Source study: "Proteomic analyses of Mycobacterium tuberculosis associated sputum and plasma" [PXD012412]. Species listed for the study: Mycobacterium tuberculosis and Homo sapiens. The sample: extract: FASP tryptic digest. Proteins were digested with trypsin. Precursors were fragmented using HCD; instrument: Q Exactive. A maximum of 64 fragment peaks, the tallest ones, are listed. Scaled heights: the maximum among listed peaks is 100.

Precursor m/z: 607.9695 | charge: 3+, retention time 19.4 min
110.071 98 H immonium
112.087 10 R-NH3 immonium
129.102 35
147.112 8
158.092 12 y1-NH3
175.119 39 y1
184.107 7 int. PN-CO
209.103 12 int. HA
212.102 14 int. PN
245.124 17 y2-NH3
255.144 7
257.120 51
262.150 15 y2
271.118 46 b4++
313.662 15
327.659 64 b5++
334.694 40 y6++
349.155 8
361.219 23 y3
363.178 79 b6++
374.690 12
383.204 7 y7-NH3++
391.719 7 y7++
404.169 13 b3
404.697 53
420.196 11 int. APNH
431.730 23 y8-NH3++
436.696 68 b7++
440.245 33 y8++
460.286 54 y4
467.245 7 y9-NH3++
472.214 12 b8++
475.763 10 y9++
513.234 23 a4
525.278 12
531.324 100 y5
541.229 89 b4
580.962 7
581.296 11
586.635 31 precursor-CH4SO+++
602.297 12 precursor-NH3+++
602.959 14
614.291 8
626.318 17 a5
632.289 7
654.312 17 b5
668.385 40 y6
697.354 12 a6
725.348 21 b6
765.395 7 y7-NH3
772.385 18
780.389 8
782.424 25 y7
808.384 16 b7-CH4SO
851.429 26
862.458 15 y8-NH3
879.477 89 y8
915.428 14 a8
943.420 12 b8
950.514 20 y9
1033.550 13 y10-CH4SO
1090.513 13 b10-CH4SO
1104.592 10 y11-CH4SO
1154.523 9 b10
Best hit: RSC(cam)HLAM(ox)APNHAVVSR [0.99]
PTMs: carbamidomethylation on C3 and oxidation on M7; Precursor mass error: -1.1 ppm; Share of listed intensity explained: 82%; Protein match: Lactotransferrin (LTF, P02788); Position in protein: 606-621; Species: Homo sapiens; Neutral mass: 1820.887 Da; Peptide ends: one end was not made by the enzyme; Stretches of unproven order: R1-C3